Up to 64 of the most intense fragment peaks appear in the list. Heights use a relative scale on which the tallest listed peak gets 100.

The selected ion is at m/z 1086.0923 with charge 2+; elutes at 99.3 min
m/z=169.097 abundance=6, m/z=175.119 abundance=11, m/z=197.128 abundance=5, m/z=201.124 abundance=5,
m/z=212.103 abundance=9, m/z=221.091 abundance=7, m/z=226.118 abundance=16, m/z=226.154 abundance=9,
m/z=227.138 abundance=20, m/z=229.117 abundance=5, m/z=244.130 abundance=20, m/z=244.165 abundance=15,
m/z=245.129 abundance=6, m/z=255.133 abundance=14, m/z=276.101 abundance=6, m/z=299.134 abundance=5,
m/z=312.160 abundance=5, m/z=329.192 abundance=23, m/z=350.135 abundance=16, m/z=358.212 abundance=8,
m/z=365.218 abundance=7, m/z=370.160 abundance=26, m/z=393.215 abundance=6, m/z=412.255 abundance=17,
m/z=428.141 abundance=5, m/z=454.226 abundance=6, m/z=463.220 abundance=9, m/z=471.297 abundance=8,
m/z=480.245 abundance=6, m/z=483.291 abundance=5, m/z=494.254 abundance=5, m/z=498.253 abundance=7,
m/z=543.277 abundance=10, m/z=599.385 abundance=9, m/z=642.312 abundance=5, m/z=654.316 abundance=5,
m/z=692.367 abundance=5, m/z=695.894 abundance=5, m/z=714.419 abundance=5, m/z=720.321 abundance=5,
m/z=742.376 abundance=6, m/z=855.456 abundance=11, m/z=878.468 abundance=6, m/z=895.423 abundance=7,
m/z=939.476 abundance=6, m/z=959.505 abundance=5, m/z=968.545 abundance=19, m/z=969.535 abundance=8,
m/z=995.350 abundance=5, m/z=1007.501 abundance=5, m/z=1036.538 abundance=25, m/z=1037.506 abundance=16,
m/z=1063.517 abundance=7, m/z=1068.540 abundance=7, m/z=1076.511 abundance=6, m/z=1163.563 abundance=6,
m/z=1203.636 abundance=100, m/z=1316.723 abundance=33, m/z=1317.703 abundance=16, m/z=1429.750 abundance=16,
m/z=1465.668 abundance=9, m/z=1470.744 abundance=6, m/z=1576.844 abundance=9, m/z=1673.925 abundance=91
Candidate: (+26.02)-DLDKPFLLPVESVYSIPGR (80%)
Precursor neutral mass: 2170.170 Da
Annotation:
- 175.119: y_1
- 329.192: y_3
- 692.367: y_6
- 878.468: y_8
- 1007.501: y_9
- 1203.636: y_11
- 1316.723: y_12
- 1673.925: y_15
- 255.133: b_2
- 370.160: b_3
- 498.253: b_4
- 742.376: b_6
- 855.456: b_7
- 968.545: b_8
- 312.160: y_3-NH3
- 480.245: b_4-H2O
- 227.138: a_2
- 197.128: int PV
- 201.124: int SI
- 226.154: int KP
- 229.117: int LD
- 244.130: int DK
- 245.129: int PF
- 358.212: int PFL
- 471.297: int PFLL

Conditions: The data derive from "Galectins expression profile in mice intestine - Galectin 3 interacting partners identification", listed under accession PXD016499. The sample was obtained from Mus musculus. The digest was prepared with trypsin. Fragmented by HCD.